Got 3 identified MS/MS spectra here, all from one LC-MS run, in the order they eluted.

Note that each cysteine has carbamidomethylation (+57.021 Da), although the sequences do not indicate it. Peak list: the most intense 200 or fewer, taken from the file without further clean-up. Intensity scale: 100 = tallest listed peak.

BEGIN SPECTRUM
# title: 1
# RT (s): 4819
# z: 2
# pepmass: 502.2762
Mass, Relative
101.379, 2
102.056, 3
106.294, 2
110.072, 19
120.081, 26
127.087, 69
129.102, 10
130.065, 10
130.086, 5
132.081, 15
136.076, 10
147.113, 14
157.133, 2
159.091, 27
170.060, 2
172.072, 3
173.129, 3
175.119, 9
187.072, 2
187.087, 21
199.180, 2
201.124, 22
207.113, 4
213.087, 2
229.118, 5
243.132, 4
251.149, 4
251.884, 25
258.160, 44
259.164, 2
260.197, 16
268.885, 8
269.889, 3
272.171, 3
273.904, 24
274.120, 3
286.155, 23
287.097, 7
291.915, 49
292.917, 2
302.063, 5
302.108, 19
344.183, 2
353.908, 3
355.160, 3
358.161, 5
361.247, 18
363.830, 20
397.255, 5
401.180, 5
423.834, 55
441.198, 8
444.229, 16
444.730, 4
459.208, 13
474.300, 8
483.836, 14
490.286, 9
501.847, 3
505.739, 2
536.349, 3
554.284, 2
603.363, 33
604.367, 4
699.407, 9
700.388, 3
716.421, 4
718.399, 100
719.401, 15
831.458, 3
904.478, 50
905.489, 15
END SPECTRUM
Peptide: VWDLETLK
Conf.: 99%
Other candidates: none
Cleavages seen: 7 of 7
Matched peaks: 102.056 imm E; 129.102 y1-H2O; 130.086 y1-NH3; 147.113 y1; 159.091 imm W; 258.160 a2; 259.164 a2 13C; 260.197 y2; 286.155 b2; 344.183 internal-LET; 358.161 internal-DLE; 361.247 y3; 401.180 b3; 444.229 y7-NH3(2+); 444.730 y7-NH3(2+) 13C; 459.208 internal-DLET; 490.286 y4; 700.388 y6-H2O; 718.399 y6; 719.401 y6 13C; 904.478 y7; 905.489 y7 13C

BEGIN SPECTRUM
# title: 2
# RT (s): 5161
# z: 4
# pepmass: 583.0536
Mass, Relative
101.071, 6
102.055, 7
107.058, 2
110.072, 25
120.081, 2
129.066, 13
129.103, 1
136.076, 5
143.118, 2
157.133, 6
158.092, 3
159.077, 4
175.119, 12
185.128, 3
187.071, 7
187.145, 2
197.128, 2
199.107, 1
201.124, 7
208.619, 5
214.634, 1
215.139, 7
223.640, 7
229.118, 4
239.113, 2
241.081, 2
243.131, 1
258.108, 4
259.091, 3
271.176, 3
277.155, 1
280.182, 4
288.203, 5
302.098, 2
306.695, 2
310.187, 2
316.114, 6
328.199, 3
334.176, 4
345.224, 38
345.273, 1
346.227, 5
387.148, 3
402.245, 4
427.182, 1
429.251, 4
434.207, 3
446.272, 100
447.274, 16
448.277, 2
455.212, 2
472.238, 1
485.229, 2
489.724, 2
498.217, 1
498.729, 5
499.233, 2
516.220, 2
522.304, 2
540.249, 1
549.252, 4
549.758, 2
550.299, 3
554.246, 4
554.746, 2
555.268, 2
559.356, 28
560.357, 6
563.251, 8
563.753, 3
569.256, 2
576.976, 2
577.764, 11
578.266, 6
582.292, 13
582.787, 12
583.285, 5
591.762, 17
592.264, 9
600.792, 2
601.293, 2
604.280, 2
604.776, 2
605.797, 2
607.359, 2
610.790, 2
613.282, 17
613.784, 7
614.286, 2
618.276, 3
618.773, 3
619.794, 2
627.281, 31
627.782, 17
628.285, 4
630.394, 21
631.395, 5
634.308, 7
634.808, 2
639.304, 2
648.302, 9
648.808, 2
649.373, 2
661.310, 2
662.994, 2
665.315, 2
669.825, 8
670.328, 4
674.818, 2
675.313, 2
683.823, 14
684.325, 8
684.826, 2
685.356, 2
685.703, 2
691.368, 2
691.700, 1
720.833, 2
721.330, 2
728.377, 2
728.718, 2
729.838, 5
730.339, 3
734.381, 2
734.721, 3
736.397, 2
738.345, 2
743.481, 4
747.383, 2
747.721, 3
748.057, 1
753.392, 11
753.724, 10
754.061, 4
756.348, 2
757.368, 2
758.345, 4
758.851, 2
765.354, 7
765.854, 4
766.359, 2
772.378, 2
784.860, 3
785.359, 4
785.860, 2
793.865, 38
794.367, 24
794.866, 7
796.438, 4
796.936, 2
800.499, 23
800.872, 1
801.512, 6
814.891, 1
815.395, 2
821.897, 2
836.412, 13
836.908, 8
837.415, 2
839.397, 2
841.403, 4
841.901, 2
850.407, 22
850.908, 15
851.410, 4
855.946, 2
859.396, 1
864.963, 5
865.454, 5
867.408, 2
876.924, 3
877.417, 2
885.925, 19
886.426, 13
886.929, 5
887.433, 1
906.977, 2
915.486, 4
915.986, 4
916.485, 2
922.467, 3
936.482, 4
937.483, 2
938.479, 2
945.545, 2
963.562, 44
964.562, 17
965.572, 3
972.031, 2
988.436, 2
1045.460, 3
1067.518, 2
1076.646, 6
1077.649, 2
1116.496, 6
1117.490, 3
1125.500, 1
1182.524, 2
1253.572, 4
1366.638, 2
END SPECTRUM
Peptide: AGEEITHTYNHIYGLAITGLR
Conf.: 99%
Other candidates: none
Cleavages seen: 19 of 20
Matched peaks: 101.071 a2; 102.055 imm E; 110.072 imm H; 129.066 b2; 136.076 imm Y; 157.133 internal-LA-CO; 158.092 y1-NH3; 159.077 internal-TG; 175.119 y1; 185.128 internal-LA; 187.071 internal-GE; 187.145 internal-IT-CO; 197.128 internal-IT-H2O; 214.634 y4-H2O(2+); 215.139 internal-IT; 223.640 y4(2+); 239.113 internal-TH; 241.081 internal-EE-H2O; 258.108 b3; 259.091 internal-EE; 271.176 y2-NH3; 277.155 internal-IY; 280.182 y5(2+); 288.203 y2; 306.695 y6-H2O(2+); 316.114 internal-GEE; 328.199 y3-NH3; 334.176 internal-IYG; 345.224 y3; 346.227 y3 13C; 387.148 b4; 446.272 y4; 447.274 y4 13C; 448.277 y4 13C2; 516.220 internal-HTYN; 559.356 y5; 560.357 y5 13C; 576.976 y15(3+); 607.359 y11(2+); 618.276 b11-H2O(2+); 618.773 b11-NH3(2+); 627.281 b11(2+); 627.782 b11(2+) 13C; 628.285 b11(2+) 13C2; 630.394 y6; 631.395 y6 13C; 674.818 b12-H2O(2+); 675.313 b12-NH3(2+); 683.823 b12(2+); 684.325 b12(2+) 13C; 684.826 b12(2+) 13C2; 691.368 y18(3+); 691.700 y18(3+) 13C; 734.381 y19(3+); 734.721 y19(3+) 13C; 738.345 b7; 743.481 y7; 753.392 y20(3+); 753.724 y20(3+) 13C; 754.061 y20(3+) 13C2; 756.348 b13-H2O(2+); 765.354 b13(2+); 765.854 b13(2+) 13C; 766.359 b13(2+) 13C2; 784.860 b14-H2O(2+); 785.359 b14-NH3(2+); 785.860 b14-NH3(2+) 13C; 793.865 b14(2+); 794.367 b14(2+) 13C; 794.866 b14(2+) 13C2; 796.438 y14(2+); 796.936 y14(2+) 13C; 800.499 y8; 839.397 b8; 841.403 b15-H2O(2+); 841.901 b15-H2O(2+) 13C; 850.407 b15(2+); 850.908 b15(2+) 13C; 851.410 b15(2+) 13C2; 864.963 y15(2+); 876.924 b16-H2O(2+); 877.417 b16-H2O(2+) 13C; 885.925 b16(2+); 886.426 b16(2+) 13C; 886.929 b16(2+) 13C2; 887.433 b16(2+) 13C3; 906.977 y16-NH3(2+); 915.486 y16(2+); 915.986 y16(2+) 13C; 916.485 y16(2+) 13C2; 945.545 y9-H2O; 963.562 y9; 964.562 y9 13C; 965.572 y9 13C2; 972.031 y17(2+); 1076.646 y10; 1077.649 y10 13C; 1116.496 b10; 1117.490 b10 13C; 1366.638 b12

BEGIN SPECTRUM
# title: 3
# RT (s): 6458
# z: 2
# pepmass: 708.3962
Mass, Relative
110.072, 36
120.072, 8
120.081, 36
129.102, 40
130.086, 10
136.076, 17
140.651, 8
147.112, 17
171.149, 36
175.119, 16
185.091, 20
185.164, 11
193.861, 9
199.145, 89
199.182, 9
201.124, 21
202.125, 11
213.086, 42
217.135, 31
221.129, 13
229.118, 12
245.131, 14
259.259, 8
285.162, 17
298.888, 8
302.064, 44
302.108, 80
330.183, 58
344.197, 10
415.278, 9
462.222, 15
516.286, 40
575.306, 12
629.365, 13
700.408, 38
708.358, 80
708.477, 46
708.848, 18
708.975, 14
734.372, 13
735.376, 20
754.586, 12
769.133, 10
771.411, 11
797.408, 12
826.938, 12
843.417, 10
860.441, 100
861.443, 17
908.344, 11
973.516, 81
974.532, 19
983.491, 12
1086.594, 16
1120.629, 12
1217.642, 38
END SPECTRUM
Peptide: VVMLLCALNNIR
Conf.: 99%
Other candidates: none
Cleavages seen: 8 of 11
Matched peaks: 171.149 a2; 175.119 y1; 199.145 b2; 217.135 internal-ML-CO; 245.131 internal-ML; 330.183 b3; 344.197 internal-VML; 516.286 y4; 629.365 y5; 700.408 y6; 843.417 y7-NH3; 860.441 y7; 861.443 y7 13C; 973.516 y8; 1086.594 y9; 1217.642 y10

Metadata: Organism of origin: Arabidopsis thaliana. Conditions of this sample: strain: Columbia-0; genotype: wild type. Peptides were produced with trypsin as the protease. Run on Q Exactive HF, fragmented with HCD.